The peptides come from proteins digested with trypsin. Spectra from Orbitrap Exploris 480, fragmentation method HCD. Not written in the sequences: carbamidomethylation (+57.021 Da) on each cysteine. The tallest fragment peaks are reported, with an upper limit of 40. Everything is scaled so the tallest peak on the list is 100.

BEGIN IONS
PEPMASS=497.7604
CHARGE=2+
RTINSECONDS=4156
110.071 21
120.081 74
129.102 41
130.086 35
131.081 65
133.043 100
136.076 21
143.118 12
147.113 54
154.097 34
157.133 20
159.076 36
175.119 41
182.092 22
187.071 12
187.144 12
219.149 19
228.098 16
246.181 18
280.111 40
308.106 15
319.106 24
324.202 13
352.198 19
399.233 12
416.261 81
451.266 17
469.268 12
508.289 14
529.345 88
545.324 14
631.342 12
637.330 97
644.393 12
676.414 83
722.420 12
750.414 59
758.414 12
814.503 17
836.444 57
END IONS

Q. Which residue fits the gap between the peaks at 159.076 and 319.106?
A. Taking the difference yields 160.030, in agreement with cysteine (C) with carbamidomethylation, residue mass 160.031.

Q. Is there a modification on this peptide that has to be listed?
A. No modification to report.

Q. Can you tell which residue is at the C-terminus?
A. Residue: arginine (R).

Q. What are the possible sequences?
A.
1. SACFLGAIR, probability 0.99

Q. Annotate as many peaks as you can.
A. imm. F at 120.081, a2 at 131.081, imm. C(cam) at 133.043, b2 at 159.076, y1 at 175.119, internal-CF-CO at 280.111, internal-CF at 308.106, b3 at 319.106, y4-NH3 at 399.233, y4 at 416.261, y5 at 529.345, y6 at 676.414, y7 at 836.444

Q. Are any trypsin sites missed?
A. Missed sites: 0.

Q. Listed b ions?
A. b2 and b3.

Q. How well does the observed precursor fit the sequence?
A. Referenced to the computed m/z of 497.7606, the error is -0.3 ppm.